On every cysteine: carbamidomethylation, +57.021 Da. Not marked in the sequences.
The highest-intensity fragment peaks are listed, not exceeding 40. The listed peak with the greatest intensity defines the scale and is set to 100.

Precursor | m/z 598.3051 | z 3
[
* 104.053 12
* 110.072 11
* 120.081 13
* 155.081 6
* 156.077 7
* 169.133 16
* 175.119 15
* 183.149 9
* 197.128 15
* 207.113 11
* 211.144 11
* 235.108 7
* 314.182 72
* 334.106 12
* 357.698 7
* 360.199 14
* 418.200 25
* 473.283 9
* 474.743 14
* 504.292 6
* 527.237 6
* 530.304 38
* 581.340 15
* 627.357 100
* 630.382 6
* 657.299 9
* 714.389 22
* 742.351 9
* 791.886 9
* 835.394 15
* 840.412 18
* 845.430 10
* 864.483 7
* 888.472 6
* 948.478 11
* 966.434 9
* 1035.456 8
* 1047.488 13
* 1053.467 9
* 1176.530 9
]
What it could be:
#1 IPVVAHESDMSPGLANR (confidence 99%)
PTMs: none
Molecular formula: C76H125N23O25S
Monoisotopic mass: 1791.8938 Da
Mass error: -0.2 ppm
Share of listed intensity explained: 77%
Bond coverage: 13 of 16
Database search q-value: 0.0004
Protein: UDP-N-acetylglucosamine--N-acetylmuramyl-(pentapeptide) pyrophosphoryl-undecaprenol N-acetylglucosamine transferase (murG, Q5ZXC4)
Protein positions: 116-132
Marked peaks: 104.053 imm. M | 110.072 imm. H | 155.081 int. PG | 169.133 int. PV-CO | 175.119 y1 | 183.149 a2 | 197.128 int. PV | 211.144 b2 | 314.182 y6(2+) | 334.106 int. SDM | 357.698 y7(2+) | 360.199 y3 | 473.283 y4 | 474.743 b9(2+) | 504.292 int. PVVAH | 530.304 y5 | 627.357 y6 | 657.299 y12(2+) | 714.389 y7 | 742.351 y14(2+) | 791.886 y15(2+) | 840.412 y16(2+) | 845.430 y8 | 948.478 b9 | 1047.488 y10 | 1176.530 y11

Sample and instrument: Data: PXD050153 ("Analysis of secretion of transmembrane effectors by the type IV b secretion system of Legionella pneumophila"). organism=Legionella pneumophila. Cleaved with trypsin. Instrument: Q Exactive, HCD.